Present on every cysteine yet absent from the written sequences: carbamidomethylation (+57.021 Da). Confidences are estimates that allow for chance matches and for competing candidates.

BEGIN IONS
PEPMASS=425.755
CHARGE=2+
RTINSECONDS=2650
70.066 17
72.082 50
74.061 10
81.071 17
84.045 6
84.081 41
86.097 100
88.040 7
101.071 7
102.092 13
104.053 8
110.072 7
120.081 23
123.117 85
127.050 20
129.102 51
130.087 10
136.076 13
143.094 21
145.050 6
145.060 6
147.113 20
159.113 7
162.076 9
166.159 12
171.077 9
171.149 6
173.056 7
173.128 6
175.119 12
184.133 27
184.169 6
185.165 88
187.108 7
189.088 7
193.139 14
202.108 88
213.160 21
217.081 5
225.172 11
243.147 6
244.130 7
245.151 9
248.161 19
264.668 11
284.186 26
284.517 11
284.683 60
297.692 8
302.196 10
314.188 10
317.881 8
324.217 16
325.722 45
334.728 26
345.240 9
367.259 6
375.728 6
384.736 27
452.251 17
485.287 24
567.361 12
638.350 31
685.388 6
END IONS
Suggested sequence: LVSVGFTK
Estimated confidence: good
Runners-up: none in contention
Theoretical neutral mass: 849.4960 Da; Intensity explained: 38%; Bond coverage: 4 of 7; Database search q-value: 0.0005; Observed mass: 849.495 Da; Order not shown by the fragments: L1-V2, S3-V4, G5-F6
Assigned peaks:
- 72.082: imm(V)
- 74.061: imm(T)
- 84.081: imm(K-NH3)
- 86.097: imm(L/I)
- 120.081: imm(F)
- 129.102: y1-H2O
- 130.087: y1-NH3
- 147.113: y1
- 185.165: a2
- 213.160: b2
- 244.130: int. SVG
- 248.161: y2
- 452.251: y4
- 638.350: y6

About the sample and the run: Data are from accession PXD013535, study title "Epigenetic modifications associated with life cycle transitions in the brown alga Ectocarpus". Sample source (organism): Ectocarpus siliculosus. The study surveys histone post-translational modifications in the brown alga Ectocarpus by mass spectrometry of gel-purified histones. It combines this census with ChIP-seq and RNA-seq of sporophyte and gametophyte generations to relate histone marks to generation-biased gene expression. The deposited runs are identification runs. Sample details: strain: Ec32; material: histones from isolated nuclei; extract: acid-extracted histones, SDS-PAGE gel band, protease digest. The peptides result from digestion with trypsin. Precursors were fragmented using HCD; instrument: Q Exactive HF-X.